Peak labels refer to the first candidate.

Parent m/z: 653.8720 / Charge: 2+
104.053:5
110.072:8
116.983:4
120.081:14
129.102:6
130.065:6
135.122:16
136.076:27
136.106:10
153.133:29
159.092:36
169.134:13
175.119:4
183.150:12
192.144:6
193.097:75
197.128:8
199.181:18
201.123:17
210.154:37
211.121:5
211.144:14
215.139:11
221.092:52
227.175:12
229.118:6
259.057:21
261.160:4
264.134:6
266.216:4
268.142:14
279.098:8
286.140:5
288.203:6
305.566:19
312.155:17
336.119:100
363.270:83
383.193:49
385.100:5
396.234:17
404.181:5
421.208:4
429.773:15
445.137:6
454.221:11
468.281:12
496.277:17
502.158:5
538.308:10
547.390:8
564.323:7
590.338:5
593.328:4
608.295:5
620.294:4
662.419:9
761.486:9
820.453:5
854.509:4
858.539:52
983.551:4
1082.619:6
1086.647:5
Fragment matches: 153.13: y1 +K(+6.02), 266.22: y2 +I, 363.27: y3 +P, 547.39: y5 +AI, 662.42: y6 +D, 761.49: y7 +V, 858.54: y8 +P, 429.77: y8^2+, 1086.65: y10 +DL, 221.09: b2 +GY, 336.12: b3 +D, 135.12: y1-H2O, 136.11: y1-NH3, 193.10: a2, 169.13: internal PV-CO, 183.15: internal LP-CO, 197.13: internal PV, 201.12: internal DL-CO, 211.14: internal LP, 229.12: internal DL, 279.10: internal YD, 286.14: internal VDA, 312.16: internal PVD, 383.19: internal PVDA, 496.28: internal PVDAI, 593.33: internal PVDAIP, 136.08: Y immonium
Peptide: GYDLPVDAIPIK(+6.02) (confidence 99%)
Modified residues: a heavy SILAC label on K12
Molecular formula: C55[13C]6H97N13O18
Calculated mass: 1305.7276 Da
Precursor mass error: +1.4 ppm
Explained intensity: 65%
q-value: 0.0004
From protein: Nebulin (Neb, A0A571BF58)
Residues: 2521-2532
Measured neutral mass: 1305.729 Da

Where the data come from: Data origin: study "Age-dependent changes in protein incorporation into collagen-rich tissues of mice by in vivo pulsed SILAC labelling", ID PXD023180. Sampled organism(s): Mus musculus. Recorded for this sample: treatment: pulsed SILAC heavy lysine diet. Digestion of the proteins employed trypsin. The fragmentation method was HCD.